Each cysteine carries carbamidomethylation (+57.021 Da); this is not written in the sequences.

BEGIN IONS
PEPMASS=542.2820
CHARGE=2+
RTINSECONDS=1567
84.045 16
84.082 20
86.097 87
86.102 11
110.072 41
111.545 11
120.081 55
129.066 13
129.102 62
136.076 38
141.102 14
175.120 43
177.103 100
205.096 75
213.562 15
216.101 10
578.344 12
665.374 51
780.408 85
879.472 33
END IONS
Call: GFVDSGFAKR
Estimated confidence: 99%
Intensity explained: 60% | Backbone bonds with an ion: 5 of 9 | Precursor neutral mass: 1082.549 Da | Residues the ladder does not order: G1-F2, G6-K9
Fragment matches:
177.10 a2
780.41 y7
205.10 b2
120.08 immonium F
665.37 y6
175.12 y1
879.47 y8
84.08 immonium K-NH3
578.34 y5

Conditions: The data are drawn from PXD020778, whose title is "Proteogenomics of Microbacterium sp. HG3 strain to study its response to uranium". The analysed material came from Microbacterium sp. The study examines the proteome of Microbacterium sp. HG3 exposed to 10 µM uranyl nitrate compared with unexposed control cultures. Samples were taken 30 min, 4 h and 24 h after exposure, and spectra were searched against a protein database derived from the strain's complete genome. Proteolysis was carried out with trypsin. Note that the instrument was Q Exactive HF.